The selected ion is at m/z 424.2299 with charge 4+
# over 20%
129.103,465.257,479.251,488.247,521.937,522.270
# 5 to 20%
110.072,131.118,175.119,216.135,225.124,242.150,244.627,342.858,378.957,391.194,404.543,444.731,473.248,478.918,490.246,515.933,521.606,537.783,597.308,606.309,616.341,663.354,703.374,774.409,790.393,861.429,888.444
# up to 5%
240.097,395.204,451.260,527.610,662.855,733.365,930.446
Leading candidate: LQQLHSVNASKPSER
Confidence: confident, 99%
Theoretical neutral mass: 1692.8907 Da
Precursor error: -0.1 ppm
Bond coverage: 12 of 14
Organism: Homo sapiens
Assignments:
110.072	H immonium
175.119	y1
216.135	internal SK
225.124	b2-NH3
242.150	b2
244.627	y4²⁺
391.194	y3
404.543	y11³⁺
444.731	y8²⁺
488.247	y4
527.610	y14³⁺
537.783	y10²⁺
597.308	y11-H2O²⁺
606.309	y11²⁺
616.341	y5
662.855	y12²⁺
663.354	y12²⁺ 13C
703.374	y6
774.409	y7

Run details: Taxon: Homo sapiens. Method used for fragmentation: HCD.